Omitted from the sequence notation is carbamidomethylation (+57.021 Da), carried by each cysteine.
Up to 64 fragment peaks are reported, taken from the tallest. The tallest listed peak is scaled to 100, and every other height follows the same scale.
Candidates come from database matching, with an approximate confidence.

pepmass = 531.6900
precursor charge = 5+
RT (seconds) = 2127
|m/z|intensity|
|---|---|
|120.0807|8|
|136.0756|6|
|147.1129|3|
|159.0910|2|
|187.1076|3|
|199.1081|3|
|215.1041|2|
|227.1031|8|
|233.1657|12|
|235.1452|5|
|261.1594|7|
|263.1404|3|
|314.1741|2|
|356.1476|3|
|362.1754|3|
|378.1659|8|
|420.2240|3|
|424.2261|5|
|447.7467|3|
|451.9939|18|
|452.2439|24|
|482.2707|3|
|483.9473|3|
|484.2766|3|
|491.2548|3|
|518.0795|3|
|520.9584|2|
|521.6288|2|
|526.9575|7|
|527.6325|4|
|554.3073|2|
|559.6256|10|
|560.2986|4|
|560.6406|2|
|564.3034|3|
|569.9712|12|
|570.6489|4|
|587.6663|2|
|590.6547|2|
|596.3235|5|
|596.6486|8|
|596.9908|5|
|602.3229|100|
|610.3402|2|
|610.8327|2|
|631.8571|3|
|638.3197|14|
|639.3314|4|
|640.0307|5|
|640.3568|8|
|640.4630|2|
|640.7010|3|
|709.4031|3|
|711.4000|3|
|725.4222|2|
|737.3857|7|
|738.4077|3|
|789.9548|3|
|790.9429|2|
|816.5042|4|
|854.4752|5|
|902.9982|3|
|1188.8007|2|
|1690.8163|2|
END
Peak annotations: 120.0807 imm F; 136.0756 imm Y; 147.1129 y1; 187.1076 VD-CO internal; 199.1081 PE-CO internal; 215.1041 VD internal; 227.1031 PE internal; 233.1657 a2; 235.1452 YV-CO internal; 261.1594 b2; 263.1404 YV internal; 314.1741 VDV internal; 356.1476 PEE internal; 378.1659 YVD internal; 424.2261 b3; 483.9473 y13^3+; 526.9575 y14^3+; 569.9712 y15^3+; 602.3229 y16^3+; 638.3197 b5; 640.3568 y11^2+; 737.3857 b6
What it could be:
1. FIYVDVLPEEAVGHARPSRRQSK [0.90]
PTMs: none | Molecular formula: C118H188N36O34 | Cleavages seen: 10 of 22 | Protein: SAM and SH3 domain-containing protein 3 (SASH3, O75995) | Taxon: Homo sapiens | Neutral mass: 2653.414 Da

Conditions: In terms of species, the sample is from Homo sapiens. Enzyme used for proteolysis: trypsin. Fragmentation technique: HCD.